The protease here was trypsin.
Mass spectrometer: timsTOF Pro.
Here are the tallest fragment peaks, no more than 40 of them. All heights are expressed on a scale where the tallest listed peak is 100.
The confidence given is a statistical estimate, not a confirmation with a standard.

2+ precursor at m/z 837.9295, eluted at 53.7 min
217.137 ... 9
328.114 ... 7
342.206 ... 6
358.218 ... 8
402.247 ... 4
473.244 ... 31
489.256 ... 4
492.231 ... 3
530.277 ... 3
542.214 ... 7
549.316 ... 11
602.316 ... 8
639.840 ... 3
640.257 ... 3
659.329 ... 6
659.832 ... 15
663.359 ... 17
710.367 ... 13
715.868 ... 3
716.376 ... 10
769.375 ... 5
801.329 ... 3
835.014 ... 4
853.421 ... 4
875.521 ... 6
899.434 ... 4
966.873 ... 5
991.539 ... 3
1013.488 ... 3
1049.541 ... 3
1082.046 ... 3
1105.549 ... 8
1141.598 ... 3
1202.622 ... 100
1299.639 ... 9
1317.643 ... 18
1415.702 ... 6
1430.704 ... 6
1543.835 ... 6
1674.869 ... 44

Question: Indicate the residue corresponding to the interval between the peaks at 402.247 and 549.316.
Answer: Taking the difference yields 147.069, in agreement with phenylalanine (F), residue mass 147.068.

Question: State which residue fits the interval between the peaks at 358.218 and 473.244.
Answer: Spacing 115.026 -> aspartate (D), residue mass 115.027.

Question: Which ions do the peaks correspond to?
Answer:
402.25 y3 +NLR
549.32 y4 +F
663.36 y5 +N
875.52 y7 +VI
1105.55 y9 +DD
1202.62 y10 +P
1317.64 y11 +D
659.33 y11++
715.87 y12++ +I
1543.84 y13 +I
358.22 b3 +MII
473.24 b4 +D
899.43 b8
1299.64 y11-H2O
217.14 a2
328.11 int(DPD)
342.21 int(IID)

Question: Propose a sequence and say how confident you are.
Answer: MIIDPDDVINFNLR
Confidence in the match: firm, 99%

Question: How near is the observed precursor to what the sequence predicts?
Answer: -0.1 ppm, based on a calculated m/z of 837.9296.

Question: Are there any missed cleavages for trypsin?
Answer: There are none.